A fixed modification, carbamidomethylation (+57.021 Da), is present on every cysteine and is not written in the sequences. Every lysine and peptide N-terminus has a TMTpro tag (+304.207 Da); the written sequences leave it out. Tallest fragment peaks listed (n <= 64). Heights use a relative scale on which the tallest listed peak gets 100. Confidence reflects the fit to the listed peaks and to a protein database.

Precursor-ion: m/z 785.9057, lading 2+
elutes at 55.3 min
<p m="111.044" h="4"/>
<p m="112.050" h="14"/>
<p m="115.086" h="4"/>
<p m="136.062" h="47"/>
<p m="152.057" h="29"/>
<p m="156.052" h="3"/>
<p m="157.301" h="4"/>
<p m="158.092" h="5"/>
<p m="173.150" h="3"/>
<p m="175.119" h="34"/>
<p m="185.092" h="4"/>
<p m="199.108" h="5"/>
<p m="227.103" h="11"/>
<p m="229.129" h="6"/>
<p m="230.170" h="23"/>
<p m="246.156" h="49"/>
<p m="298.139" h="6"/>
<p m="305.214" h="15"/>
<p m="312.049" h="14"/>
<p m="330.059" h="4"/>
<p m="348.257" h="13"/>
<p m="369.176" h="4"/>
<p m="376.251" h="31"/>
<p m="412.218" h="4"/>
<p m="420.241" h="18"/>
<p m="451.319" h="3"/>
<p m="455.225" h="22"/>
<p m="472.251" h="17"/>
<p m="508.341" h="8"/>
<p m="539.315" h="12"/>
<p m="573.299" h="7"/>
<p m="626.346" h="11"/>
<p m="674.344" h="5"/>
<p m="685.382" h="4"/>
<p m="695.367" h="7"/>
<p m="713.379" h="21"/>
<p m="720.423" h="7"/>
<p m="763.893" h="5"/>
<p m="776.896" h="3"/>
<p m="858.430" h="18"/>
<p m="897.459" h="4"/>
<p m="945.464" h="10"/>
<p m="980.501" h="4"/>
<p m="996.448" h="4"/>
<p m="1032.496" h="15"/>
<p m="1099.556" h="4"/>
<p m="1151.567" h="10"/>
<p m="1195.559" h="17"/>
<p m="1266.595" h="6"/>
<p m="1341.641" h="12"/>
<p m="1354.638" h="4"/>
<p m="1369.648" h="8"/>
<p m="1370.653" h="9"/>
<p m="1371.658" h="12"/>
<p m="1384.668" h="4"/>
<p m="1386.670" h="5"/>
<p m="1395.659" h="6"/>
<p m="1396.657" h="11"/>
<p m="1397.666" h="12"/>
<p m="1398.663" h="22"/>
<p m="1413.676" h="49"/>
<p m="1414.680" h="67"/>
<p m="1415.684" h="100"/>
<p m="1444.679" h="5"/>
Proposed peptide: AYSSPSTTPEAR
Estimated confidence: secure
From protein: Protein Smaug homolog 1 (SAMD4A, Q9UPU9)
Location: 417-428
Order taken from the database: P5-S6, P9-E10
Fragment annotation:
<p m="111.044" h="4"/> = n/a
<p m="112.050" h="14"/> = n/a
<p m="115.086" h="4"/> = n/a
<p m="136.062" h="47"/> = n/a
<p m="152.057" h="29"/> = n/a
<p m="156.052" h="3"/> = n/a
<p m="157.301" h="4"/> = n/a
<p m="158.092" h="5"/> = y1-NH3
<p m="173.150" h="3"/> = n/a
<p m="175.119" h="34"/> = y1
<p m="185.092" h="4"/> = n/a
<p m="199.108" h="5"/> = n/a
<p m="227.103" h="11"/> = n/a
<p m="229.129" h="6"/> = y2-NH3
<p m="230.170" h="23"/> = n/a
<p m="246.156" h="49"/> = y2
<p m="298.139" h="6"/> = int PEA
<p m="305.214" h="15"/> = cleaved tag
<p m="312.049" h="14"/> = n/a
<p m="330.059" h="4"/> = n/a
<p m="348.257" h="13"/> = a1
<p m="369.176" h="4"/> = n/a
<p m="376.251" h="31"/> = b1
<p m="412.218" h="4"/> = n/a
<p m="420.241" h="18"/> = n/a
<p m="451.319" h="3"/> = n/a
<p m="455.225" h="22"/> = y4-NH3
<p m="472.251" h="17"/> = y4
<p m="508.341" h="8"/> = n/a
<p m="539.315" h="12"/> = b2
<p m="573.299" h="7"/> = y5
<p m="626.346" h="11"/> = b3
<p m="674.344" h="5"/> = y6
<p m="685.382" h="4"/> = a4
<p m="695.367" h="7"/> = b4-H2O
<p m="713.379" h="21"/> = b4
<p m="720.423" h="7"/> = n/a
<p m="763.893" h="5"/> = n/a
<p m="776.896" h="3"/> = precursor-H2O 2+
<p m="858.430" h="18"/> = y8
<p m="897.459" h="4"/> = b6
<p m="945.464" h="10"/> = y9
<p m="980.501" h="4"/> = b7-H2O
<p m="996.448" h="4"/> = n/a
<p m="1032.496" h="15"/> = y10
<p m="1099.556" h="4"/> = b8
<p m="1151.567" h="10"/> = n/a
<p m="1195.559" h="17"/> = y11
<p m="1266.595" h="6"/> = n/a
<p m="1341.641" h="12"/> = n/a
<p m="1354.638" h="4"/> = n/a
<p m="1369.648" h="8"/> = n/a
<p m="1370.653" h="9"/> = n/a
<p m="1371.658" h="12"/> = n/a
<p m="1384.668" h="4"/> = n/a
<p m="1386.670" h="5"/> = n/a
<p m="1395.659" h="6"/> = n/a
<p m="1396.657" h="11"/> = n/a
<p m="1397.666" h="12"/> = n/a
<p m="1398.663" h="22"/> = n/a
<p m="1413.676" h="49"/> = n/a
<p m="1414.680" h="67"/> = n/a
<p m="1415.684" h="100"/> = n/a
<p m="1444.679" h="5"/> = n/a

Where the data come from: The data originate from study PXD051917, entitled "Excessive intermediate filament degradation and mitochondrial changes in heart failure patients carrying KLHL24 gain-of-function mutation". The sample is from Homo sapiens. Cleavage enzyme: trypsin. The instrument in this experiment was Orbitrap Exploris 480; ions were fragmented by HCD.